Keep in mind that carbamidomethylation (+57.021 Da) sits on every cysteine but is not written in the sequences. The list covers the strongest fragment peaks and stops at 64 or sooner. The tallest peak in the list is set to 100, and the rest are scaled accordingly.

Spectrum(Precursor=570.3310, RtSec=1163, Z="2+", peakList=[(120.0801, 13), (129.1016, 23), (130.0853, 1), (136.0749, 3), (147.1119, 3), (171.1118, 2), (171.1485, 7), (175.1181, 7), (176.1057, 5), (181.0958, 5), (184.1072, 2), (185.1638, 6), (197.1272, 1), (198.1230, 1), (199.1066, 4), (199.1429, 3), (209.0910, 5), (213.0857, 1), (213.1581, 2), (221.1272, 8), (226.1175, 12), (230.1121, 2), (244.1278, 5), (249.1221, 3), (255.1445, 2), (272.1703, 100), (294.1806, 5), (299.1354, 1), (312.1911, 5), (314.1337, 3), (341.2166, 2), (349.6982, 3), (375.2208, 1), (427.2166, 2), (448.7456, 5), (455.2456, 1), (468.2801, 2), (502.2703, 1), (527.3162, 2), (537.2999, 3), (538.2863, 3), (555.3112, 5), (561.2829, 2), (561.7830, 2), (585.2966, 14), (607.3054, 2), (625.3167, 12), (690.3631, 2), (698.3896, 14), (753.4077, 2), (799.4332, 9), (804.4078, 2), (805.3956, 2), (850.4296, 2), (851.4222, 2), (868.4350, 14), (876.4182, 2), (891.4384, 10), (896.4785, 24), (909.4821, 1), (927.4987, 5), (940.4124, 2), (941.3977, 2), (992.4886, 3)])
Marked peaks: 175.1181 y1+ +R | 502.2703 y4+ +AQQ | 698.3896 y6+ +PV | 349.6982 y6++ | 799.4332 y7+ +T | 927.4987 y8+ +Q | 213.1581 b2+ +VI | 341.2166 b3+ +Q | 909.4821 y8-H2O+ | 455.2456 y8-H2O++ | 185.1638 a2+
Match: VIQTPVAQQR
Assignment confidence: strong, 90%
Mods: none
Theoretical neutral mass: 1138.6459 Da
Precursor mass error: +1.4 ppm
Share of listed intensity explained: 13%
Bonds covered: 5 of 9
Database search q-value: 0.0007
Protein: Prion-like-(Q/N-rich)-domain-bearing protein (pqn-53, Q21793)
Position in protein: 271-280
Species: Caenorhabditis elegans
Neutral mass: 1138.647 Da
Order not shown by the fragments: V1-I2, P5-V6, A7-Q9

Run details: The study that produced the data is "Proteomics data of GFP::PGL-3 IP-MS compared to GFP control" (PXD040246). The sample was obtained from Caenorhabditis elegans. Recorded for this sample: material: embryos; treatment: heat stress (26 °C); extract: GFP-Trap immunoprecipitation. Protease used: trypsin. Spectra were recorded on Orbitrap Exploris 480 using HCD fragmentation.